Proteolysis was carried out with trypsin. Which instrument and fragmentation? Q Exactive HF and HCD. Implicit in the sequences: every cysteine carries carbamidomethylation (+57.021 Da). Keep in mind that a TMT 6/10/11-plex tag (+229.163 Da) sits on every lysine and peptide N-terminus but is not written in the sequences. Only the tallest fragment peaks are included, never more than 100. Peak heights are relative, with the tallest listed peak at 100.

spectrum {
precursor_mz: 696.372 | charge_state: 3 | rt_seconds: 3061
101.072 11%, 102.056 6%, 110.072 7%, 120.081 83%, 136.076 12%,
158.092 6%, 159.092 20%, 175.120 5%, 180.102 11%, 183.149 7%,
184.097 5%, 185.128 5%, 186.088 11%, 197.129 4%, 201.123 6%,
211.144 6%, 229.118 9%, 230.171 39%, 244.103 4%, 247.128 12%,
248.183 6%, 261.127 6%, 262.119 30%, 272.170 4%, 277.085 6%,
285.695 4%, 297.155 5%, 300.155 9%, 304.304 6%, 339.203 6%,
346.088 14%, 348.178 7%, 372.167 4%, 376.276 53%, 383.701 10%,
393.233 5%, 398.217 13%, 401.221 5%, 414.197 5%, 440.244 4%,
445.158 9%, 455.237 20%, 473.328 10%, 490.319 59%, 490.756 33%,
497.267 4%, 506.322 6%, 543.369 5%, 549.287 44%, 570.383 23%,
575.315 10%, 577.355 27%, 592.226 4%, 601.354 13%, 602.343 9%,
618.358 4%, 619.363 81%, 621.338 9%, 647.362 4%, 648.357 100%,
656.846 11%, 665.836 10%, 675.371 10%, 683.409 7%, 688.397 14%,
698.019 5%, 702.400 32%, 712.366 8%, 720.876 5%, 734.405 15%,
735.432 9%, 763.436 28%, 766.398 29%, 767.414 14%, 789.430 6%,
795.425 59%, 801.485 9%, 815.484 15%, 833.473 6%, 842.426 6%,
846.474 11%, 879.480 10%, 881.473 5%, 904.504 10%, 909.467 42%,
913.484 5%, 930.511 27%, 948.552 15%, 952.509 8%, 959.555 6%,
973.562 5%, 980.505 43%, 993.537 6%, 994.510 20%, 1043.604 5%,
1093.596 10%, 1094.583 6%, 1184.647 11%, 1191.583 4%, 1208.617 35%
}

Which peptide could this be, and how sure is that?
GFDVFNALDLM[Oxidation]ENK (secure, 99%)

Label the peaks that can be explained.
376.276: y1, 490.319: y2, 619.363: y3, 766.398: y4, 383.701: y4^2, 879.480: y5, 440.244: y5^2, 994.510: y6, 549.287: b3, 648.357: b4, 795.425: b5, 909.467: b6, 980.505: b7, 1093.596: b8, 1208.617: b9, 601.354: y3-H2O, 702.400: y4-CH4SO, 815.484: y5-CH4SO, 930.511: y6-CH4SO, 1191.583: b9-NH3, 881.473: a6, 952.509: a7, 158.092: internal NA-CO, 185.128: internal AL, 186.088: internal NA, 201.123: internal LD-CO, 229.118: internal LD, 261.127: internal LM[Oxidation], 262.119: internal FN, 277.085: internal M[Oxidation]E, 300.155: internal ALD, 414.197: internal NALD, 102.056: imm E, 120.081: imm F, 230.171: tag ion
Apparently also in the isolation window: AFTGQVAPAQVLEVLCR [z=3] - 175.120: y1, 734.405: b5, 789.430: y6, 833.473: b6, 904.504: b7, 1184.647: y10